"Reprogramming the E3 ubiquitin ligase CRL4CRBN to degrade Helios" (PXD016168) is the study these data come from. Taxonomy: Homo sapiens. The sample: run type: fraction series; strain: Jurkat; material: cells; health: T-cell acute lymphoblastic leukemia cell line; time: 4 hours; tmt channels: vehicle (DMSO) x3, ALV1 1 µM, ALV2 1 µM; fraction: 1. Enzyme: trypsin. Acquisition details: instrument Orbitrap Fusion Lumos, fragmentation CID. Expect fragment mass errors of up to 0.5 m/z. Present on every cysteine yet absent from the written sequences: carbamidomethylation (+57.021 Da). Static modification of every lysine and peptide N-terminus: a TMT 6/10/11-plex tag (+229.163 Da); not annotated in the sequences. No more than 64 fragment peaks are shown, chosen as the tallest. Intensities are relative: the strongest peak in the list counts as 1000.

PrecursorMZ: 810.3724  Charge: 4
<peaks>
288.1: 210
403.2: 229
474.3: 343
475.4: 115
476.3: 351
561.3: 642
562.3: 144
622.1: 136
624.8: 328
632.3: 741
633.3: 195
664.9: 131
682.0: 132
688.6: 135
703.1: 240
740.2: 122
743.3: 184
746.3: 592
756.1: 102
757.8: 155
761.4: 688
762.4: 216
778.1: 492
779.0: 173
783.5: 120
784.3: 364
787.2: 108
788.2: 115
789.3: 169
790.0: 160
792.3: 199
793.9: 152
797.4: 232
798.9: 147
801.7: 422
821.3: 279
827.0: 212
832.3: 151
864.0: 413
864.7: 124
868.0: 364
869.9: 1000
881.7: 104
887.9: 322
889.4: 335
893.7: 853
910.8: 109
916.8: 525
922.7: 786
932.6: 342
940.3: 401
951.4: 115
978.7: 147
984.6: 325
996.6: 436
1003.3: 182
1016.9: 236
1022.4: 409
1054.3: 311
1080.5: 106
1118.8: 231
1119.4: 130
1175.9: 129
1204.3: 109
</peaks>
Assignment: STPHVAEPAENEQDEQDENGAEASADLR, probability 0.99
Chemical formula: C128[13C]4H205N38[15N]O56
Monoisotopic mass: 3237.4497 Da
Mass error: +3.3 ppm
Cleavages seen: 17 of 27
Species: Homo sapiens
Measured neutral mass: 3237.460 Da
Specificity: one end was not made by the enzyme
Residues the ladder does not order: S1-E7, P8-E10, Q13-D14, L27-R28
Annotation: 288.1 = y2, 403.2 = y3, 474.3 = y4, 561.3 = y5, 632.3 = y6, 761.4 = y7, 832.3 = y8, 889.4 = y9, 1003.3 = y10, 951.4 = b7, 476.3 = b7(2+), 624.8 = b10(2+), 682.0 = b11(2+), 746.3 = b12(2+), 868.0 = b14(2+), 932.6 = b15(2+), 996.6 = b16(2+), 1054.3 = b17(2+), 1118.8 = b18(2+), 1175.9 = b19(2+), 1204.3 = b20(2+), 743.3 = y7-18, 475.4 = y4 M+1, 562.3 = y5 M+1, 633.3 = y6 M+1, 762.4 = y7 M+1